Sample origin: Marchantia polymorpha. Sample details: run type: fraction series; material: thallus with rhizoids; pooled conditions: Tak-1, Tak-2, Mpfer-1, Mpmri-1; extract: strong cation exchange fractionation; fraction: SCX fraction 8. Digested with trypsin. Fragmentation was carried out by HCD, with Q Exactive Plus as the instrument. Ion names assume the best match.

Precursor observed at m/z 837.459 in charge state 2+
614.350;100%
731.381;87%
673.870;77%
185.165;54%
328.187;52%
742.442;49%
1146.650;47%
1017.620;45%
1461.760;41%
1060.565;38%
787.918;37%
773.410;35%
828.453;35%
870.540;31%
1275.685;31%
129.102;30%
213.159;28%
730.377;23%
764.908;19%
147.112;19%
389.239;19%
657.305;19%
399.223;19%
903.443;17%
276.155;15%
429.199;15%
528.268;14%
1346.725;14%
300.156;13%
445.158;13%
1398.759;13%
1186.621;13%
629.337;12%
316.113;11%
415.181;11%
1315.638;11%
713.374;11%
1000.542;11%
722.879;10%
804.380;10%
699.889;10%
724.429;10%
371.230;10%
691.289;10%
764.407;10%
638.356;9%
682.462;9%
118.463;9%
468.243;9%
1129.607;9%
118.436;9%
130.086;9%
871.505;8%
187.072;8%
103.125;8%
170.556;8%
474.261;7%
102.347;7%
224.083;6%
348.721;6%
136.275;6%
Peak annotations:
  614.350 y5
  731.381 y12++
  673.870 y11++
  185.165 a2
  328.187 b3
  742.442 y6
  1146.650 y9
  1017.620 y8
  1461.760 y12
  1060.565 b9
  787.918 y13++
  828.453 parent-H2O++
  870.540 y7
  1275.685 y10
  129.102 y1-H2O
  213.159 b2
  147.112 y1
  389.239 y3
  657.305 b6
  399.223 b4
  276.155 y2
  429.199 internal-LDAE
  528.268 b5
  1346.725 y11
  300.156 internal-LDA
  445.158 internal-DAEE
  1398.759 b12
  629.337 y10-H2O++
  316.113 internal-DAE
  722.879 y12-NH3++
  804.380 b7
  699.889 b12++
  724.429 y6-H2O
  371.230 y3-H2O
  764.407 b13++
  638.356 y10++
  468.243 internal-PQLE
  1129.607 y9-NH3
  130.086 y1-NH3
  187.072 internal-DA
Rank 1: VLDAEEFKKPQLEK
How sure: 0.99
Competing matches: none
PTMs: none | Chemical formula: C76H124N18O24 | Intensity explained: 82% | Bond coverage: 12 of 13 | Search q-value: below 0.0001 | Measured neutral mass: 1672.903 Da